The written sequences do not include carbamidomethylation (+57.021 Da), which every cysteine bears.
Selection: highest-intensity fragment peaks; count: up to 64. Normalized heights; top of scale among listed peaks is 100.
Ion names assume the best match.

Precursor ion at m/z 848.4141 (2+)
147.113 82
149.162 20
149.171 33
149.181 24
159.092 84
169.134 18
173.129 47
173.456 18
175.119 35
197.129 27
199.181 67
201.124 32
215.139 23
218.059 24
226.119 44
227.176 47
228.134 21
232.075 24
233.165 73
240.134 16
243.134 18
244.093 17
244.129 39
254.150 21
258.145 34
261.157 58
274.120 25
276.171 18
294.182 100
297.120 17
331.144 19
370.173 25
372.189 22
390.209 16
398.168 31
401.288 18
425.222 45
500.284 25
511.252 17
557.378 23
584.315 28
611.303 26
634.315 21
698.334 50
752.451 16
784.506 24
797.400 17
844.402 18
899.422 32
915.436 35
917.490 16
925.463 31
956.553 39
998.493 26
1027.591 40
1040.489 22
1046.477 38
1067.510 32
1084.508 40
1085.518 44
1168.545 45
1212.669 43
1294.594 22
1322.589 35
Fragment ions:
147.113,y1
159.092,Imm-W
226.119,b2-18
228.134,internal GAV
240.134,internal AVS-18
244.093,internal GAD
244.129,b2
258.145,internal AVS
276.171,y2-18
294.182,y2
398.168,b4-17
425.222,y3
511.252,b5-17
611.303,y4
698.334,y5
797.400,y6
899.422,b10
925.463,y8
998.493,b11
1040.489,y9
1067.510,b12-18
1085.518,b12
1168.545,y11
Candidate peptides:
  KDGNLGADGAVSWMFK, 99%
Calculated monoisotopic mass: 1694.8086 Da
Matched intensity: 42%
Cleavages seen: 10 of 15
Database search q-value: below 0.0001
Measured neutral mass: 1694.814 Da

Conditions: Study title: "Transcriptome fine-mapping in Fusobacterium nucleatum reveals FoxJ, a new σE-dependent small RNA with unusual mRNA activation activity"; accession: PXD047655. Sample origin: Fusobacterium nucleatum subsp. nucleatum ATCC 23726. Digestion protease: trypsin. Instrument used: Orbitrap Fusion. Fragmentation used: HCD.